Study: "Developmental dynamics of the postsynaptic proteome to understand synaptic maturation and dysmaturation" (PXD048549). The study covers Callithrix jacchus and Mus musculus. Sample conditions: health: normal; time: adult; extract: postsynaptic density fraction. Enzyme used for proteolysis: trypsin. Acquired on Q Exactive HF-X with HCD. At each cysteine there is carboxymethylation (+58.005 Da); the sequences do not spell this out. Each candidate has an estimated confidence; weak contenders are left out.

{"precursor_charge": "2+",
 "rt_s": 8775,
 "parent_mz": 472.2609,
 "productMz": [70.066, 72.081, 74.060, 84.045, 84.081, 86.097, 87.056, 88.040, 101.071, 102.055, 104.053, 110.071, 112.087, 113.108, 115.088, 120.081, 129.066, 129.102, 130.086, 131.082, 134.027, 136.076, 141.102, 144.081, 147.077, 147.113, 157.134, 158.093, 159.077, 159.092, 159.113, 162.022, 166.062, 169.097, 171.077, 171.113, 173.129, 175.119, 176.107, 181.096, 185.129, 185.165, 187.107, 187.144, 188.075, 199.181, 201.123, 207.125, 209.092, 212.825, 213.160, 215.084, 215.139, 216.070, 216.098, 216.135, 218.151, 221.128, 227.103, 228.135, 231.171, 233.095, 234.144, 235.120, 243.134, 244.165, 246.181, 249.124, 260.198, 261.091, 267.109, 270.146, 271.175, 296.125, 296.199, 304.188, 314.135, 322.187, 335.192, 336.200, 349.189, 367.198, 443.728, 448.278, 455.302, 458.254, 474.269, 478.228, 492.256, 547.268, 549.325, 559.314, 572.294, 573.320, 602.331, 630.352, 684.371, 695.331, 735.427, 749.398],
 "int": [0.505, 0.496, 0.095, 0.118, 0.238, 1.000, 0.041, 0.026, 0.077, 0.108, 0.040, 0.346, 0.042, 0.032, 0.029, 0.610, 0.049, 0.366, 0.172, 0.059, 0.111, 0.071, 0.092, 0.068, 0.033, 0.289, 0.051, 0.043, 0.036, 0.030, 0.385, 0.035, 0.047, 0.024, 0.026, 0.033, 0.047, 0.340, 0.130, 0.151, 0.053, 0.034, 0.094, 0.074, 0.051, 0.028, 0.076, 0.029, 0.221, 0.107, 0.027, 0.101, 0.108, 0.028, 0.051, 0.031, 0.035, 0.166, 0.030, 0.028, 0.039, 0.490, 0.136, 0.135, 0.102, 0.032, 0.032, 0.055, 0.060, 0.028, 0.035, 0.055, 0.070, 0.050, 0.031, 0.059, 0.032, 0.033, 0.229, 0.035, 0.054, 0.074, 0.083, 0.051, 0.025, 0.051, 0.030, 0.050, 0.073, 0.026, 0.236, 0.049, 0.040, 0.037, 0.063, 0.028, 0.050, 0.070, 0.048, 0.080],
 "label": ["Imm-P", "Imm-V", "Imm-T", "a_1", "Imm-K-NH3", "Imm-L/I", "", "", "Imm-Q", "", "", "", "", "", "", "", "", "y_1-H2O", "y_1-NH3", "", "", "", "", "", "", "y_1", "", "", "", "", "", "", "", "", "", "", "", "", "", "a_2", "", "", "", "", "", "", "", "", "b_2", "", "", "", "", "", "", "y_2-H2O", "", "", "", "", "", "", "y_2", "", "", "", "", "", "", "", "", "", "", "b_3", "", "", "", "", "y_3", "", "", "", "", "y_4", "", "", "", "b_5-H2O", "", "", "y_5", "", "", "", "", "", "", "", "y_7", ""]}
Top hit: [Gln->pyro-Glu]-QPSVTITSK, probability 99%
Mods: cyclisation to pyroglutamate on the N-terminus
Chemical formula: C41H70N10O15
Monoisotopic mass: 942.5022 Da
Intensity explained: 42%
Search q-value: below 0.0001